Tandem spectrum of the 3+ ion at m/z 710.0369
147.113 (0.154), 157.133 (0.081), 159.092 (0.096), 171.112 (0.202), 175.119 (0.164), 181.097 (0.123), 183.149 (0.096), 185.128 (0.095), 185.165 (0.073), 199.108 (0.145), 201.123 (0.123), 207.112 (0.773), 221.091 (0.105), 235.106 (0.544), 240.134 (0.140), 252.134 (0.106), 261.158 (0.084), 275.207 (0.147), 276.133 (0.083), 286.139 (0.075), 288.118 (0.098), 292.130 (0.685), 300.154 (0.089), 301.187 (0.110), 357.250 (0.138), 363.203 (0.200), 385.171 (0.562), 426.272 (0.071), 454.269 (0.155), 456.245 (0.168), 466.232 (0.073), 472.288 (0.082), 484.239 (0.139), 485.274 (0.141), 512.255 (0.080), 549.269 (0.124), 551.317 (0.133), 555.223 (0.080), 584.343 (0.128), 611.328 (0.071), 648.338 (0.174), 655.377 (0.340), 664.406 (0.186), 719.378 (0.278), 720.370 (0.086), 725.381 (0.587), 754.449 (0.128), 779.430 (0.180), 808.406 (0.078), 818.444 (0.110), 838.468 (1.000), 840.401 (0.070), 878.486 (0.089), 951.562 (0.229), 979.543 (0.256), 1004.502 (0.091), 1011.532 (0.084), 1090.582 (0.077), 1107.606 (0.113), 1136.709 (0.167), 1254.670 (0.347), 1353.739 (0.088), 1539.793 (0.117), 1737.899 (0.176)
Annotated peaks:
  147.113 y1 +K
  275.207 y2 +K
  551.317 y4 +FE
  664.406 y5 +L
  779.430 y6 +D
  878.486 y7 +V
  979.543 y8 +T
  1107.606 y9 +Q
  1254.670 y10 +F
  1353.739 y11 +V
  1539.793 y13 +AD
  1737.899 y15 +PT
  235.106 b2 +AY
  292.130 b3 +G
  1090.582 y9-NH3
  207.112 a2
  286.139 internal ADV
  288.118 internal TAD
  385.171 internal PTAD
  484.239 internal PTADV
Leading candidate: AYGVPTADVFQTVDLFEKK
How sure: very strong, 99%
Close rivals: none found
PTMs: none
Chemical formula: C99H150N22O30
Calculated monoisotopic mass: 2127.0888 Da
Intensity explained: 42%
Backbone bonds with an ion: 14 of 18
Order not fixed by the main ion series: A1-Y2, P5-T6, A7-D8, F16-E17

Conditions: This sample is of Schistosoma mansoni origin. The peptides result from digestion with trypsin.